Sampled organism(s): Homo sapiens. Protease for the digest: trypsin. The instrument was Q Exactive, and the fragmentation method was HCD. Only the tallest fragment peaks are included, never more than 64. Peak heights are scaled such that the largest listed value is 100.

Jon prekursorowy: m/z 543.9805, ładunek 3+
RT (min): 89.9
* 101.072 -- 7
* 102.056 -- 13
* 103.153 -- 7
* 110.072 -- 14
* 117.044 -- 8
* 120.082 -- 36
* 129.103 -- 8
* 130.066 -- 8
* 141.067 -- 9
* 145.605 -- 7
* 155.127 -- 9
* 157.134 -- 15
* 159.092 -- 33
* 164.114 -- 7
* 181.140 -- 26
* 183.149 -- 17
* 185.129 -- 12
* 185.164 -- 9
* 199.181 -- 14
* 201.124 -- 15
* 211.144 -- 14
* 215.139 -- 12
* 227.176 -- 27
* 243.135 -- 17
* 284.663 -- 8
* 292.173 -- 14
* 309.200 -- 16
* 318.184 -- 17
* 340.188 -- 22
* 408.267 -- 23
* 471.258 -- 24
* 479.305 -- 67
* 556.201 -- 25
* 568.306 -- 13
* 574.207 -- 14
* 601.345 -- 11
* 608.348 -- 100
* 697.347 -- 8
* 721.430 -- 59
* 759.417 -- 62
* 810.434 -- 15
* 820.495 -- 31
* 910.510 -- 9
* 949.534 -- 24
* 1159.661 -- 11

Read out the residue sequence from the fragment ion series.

Converting the precursor at m/z 543.9805 (3+) to neutral mass gives 1628.920 Da.

With water plus a proton (19.018) as the starting point, the y ladder from the C-terminus reads:
y1 181.140: +162.122 = R(+6.02)
y2 309.200: +128.060 = Q
y3 408.267: +99.067 = V
y4 479.305: +71.038 = A
y5 608.348: +129.043 = E
y6 721.430: +113.082 = L/I
y7 820.495: +99.065 = V
y8 949.534: +129.039 = E
Delta (MH+ - last y): 680.39 = an unassigned stretch

From the N-terminus, the b series, with one proton (1.007) as its origin:
b2 185.129: +184.122 = a mass that would fit A + L/I
b 471.258: +286.129 = an unassigned stretch
b 568.306: +97.048 = P
b 810.434: +242.128 = a mass that would fit E + L/I, or K + N

The complement of y 949.534 lies 113.09 from b 568.306: L/I

Partial sequence: (184.122 Da)(286.129 Da)PLEVLEAVQR[Label:13C(6)]. I and L are not distinguished.

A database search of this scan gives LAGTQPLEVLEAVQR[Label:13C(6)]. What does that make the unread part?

LA accounts for the 184.122 gap (calc. 184.121).
GTQ accounts for the 286.129 gap (calc. 286.128).
Its calculated mass is 1628.919 Da, and the precursor gives 1628.920.

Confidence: confident
What each peak is:
  101.072 Q immonium
  102.056 E immonium
  157.134 a2
  164.114 y1-NH3
  181.140 y1
  183.149 int. PL-CO
  185.129 b2
  211.144 int. PL
  215.139 int. LE-CO
  243.135 int. LE
  292.173 y2-NH3
  309.200 y2
  340.188 int. PLE
  408.267 y3
  471.258 b5
  479.305 y4
  568.306 b6
  608.348 y5
  721.430 y6
  810.434 b8
  820.495 y7
  949.534 y8